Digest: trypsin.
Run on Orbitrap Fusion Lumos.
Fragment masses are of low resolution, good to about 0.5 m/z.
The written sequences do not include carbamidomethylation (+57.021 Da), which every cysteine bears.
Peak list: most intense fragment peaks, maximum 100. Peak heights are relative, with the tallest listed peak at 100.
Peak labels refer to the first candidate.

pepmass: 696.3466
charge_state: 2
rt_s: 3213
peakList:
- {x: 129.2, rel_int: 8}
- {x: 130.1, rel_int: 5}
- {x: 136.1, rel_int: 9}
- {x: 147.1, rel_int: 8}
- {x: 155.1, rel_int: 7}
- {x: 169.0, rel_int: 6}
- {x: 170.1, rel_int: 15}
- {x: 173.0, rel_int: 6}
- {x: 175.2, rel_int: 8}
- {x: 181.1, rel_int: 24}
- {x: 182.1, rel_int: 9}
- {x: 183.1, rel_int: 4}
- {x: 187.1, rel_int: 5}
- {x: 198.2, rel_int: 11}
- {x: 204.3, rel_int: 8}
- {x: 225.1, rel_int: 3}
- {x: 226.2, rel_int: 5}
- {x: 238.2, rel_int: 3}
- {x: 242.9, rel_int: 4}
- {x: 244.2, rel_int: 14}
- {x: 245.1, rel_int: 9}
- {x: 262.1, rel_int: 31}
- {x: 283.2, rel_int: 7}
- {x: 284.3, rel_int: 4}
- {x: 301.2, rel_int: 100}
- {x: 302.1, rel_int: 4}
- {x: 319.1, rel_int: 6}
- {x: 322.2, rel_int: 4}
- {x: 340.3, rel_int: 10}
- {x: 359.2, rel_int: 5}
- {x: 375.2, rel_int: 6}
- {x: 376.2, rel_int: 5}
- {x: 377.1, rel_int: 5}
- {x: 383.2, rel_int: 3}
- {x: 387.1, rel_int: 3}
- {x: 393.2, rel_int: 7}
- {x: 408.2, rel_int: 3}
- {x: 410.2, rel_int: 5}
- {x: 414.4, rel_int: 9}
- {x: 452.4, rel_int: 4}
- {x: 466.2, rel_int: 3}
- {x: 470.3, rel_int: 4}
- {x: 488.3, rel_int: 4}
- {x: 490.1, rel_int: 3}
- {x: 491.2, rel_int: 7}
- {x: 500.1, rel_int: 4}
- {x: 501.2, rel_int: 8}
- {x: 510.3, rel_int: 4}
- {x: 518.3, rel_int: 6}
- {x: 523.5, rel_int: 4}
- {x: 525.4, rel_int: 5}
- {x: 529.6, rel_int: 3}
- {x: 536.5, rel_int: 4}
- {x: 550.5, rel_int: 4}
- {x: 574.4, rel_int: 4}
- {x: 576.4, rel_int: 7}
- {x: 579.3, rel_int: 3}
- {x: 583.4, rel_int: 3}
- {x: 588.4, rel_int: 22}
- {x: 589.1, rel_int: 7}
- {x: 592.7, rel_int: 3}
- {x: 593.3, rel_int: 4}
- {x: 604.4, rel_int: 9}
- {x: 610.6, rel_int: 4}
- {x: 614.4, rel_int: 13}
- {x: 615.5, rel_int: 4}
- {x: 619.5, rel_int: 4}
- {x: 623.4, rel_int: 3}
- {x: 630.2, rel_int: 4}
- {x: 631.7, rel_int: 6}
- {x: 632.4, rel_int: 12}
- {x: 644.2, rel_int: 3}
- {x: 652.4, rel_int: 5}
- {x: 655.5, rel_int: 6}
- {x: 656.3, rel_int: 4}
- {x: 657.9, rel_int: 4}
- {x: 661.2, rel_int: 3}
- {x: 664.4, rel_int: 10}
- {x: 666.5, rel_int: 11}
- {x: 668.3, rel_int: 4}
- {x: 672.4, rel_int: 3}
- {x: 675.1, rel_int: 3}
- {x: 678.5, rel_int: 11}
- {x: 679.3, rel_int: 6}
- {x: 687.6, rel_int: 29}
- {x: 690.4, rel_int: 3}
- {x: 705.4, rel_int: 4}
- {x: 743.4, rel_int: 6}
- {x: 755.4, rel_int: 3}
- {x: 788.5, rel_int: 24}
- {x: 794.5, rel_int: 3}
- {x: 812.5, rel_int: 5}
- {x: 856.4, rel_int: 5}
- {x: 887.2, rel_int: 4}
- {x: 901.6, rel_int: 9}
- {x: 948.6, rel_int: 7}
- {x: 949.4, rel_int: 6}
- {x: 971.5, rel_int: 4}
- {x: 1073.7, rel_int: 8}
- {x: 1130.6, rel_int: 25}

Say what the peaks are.
y3 at 301.2 | b2 at 262.1 | precursor-H2O^2+ at 687.6 | y12 at 1130.6 | y8 at 788.5 | y6 at 588.4 | b2-H2O at 244.2 | b6 at 604.4 | y4 at 414.4 | y9 at 901.6 | y1-H2O at 129.2 | y5 at 501.2 | y11 at 1073.7 | y1 at 147.1 | y2 at 204.3 | y3-H2O at 283.2 | b5 at 491.2 | b3 at 319.1 | b4 at 376.2 | y2-NH3 at 187.1 | b7 at 705.4

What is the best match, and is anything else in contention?
NM(ox)GGDITVSSLPGK (near certain, 99%)

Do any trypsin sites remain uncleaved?
Missed sites: 0.

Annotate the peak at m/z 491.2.
That peak, m/z 491.2, is b5: the first 5 residues (NMGGD), charge 1+.